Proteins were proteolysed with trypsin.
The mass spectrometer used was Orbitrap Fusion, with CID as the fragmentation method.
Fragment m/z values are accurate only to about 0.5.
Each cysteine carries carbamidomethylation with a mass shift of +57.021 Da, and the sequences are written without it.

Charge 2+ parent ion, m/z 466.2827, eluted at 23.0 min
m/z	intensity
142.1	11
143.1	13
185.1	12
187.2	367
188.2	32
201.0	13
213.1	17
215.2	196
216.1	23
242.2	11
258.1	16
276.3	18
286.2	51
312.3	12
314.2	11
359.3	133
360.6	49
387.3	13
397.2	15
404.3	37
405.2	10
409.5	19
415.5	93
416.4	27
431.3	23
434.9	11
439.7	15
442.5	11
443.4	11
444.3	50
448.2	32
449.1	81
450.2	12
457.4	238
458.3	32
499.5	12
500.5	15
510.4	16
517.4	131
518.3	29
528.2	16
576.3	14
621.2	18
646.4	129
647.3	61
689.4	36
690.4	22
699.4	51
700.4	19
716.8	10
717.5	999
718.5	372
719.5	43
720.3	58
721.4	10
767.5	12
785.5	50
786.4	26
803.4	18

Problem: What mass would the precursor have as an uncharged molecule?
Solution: A neutral mass of 930.551 Da follows from (m/z − 1.00728) × 2.

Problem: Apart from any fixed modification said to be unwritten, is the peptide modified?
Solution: Negative.

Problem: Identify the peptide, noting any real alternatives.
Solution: TLAEIKEK (very strong, 99%)

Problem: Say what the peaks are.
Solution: 187.2 a2, 215.2 b2, 286.2 b3, 359.3 y6++, 404.3 y3, 405.2 y3 M+1, 457.4 precursor-H2O++, 517.4 y4, 518.3 y4 M+1, 646.4 y5, 647.3 y5 M+1, 699.4 y6-H2O, 717.5 y6, 718.5 y6 M+1, 785.5 b7, 786.4 b7 M+1

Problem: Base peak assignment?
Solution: The ion at m/z 717.5 is y6, corresponding to the last 6 residues (AEIKEK), charge 1+.

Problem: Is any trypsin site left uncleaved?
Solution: 1, on the C-terminal side of K6.

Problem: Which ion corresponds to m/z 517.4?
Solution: Peak at m/z 517.4, assigned y4: the last 4 residues (IKEK), charge 1+.

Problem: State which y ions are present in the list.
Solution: y3, y4, y5 and y6.